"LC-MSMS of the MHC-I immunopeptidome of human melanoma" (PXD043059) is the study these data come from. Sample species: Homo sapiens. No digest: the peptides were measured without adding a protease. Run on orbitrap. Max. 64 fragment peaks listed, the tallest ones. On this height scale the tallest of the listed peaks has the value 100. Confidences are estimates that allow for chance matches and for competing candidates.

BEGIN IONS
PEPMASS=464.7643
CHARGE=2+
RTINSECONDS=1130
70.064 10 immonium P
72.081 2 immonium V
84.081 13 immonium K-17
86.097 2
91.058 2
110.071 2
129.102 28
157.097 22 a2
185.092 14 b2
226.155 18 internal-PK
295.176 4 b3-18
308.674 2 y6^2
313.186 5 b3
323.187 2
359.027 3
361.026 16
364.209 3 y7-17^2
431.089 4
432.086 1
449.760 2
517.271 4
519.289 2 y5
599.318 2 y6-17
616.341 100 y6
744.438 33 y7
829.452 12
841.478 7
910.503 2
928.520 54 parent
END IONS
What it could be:
* SPKPARSSV | uncertain, 50%
* SPKPTVGRS | uncertain, 45%
The fragments do not clearly separate these candidates.